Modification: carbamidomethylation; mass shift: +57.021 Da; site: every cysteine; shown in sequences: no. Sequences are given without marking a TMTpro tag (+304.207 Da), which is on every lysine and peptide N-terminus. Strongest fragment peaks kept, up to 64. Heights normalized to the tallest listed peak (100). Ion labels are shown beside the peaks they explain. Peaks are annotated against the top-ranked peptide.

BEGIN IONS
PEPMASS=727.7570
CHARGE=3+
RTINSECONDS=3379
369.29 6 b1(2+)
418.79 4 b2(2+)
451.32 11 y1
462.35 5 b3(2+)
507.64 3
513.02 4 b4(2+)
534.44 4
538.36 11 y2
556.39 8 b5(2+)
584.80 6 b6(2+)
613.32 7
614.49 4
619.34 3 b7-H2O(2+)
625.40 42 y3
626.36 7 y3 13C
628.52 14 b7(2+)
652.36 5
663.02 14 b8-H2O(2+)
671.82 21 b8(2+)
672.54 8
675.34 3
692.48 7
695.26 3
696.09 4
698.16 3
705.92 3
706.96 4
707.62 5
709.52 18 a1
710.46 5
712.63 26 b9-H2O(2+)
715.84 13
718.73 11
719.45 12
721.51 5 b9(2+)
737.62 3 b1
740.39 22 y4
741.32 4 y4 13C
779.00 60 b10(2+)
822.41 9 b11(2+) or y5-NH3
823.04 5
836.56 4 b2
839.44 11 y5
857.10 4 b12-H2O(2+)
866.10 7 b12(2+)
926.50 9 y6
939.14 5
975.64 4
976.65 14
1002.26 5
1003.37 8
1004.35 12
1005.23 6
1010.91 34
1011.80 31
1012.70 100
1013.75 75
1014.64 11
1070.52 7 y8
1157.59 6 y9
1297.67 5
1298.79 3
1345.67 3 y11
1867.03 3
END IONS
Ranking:
  KVSTSGSSVDSSK (prob. 0.99)
Modifications: only the fixed ones | Theoretical neutral mass: 2180.2470 Da | Matched intensity: 45% | Bonds covered: 12 of 12 | Order taken from the database: none

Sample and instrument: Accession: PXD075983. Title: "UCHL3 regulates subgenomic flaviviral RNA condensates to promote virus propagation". Material from Homo sapiens was analysed. Conditions of this sample: strain: HEK293; material: streptavidin pulldown of cell lysate; extract: biotinylated proteins (BASU proximity labelling, streptavidin enrichment); mixed conditions: ZIKV sfRNA-BoxB or control RNA motif, Zika virus or mock infection. Digestion was done with trypsin. Note that the data were acquired on Q Exactive HF with CID fragmentation. Low-resolution MS/MS; allow 0.5 m/z on fragment masses.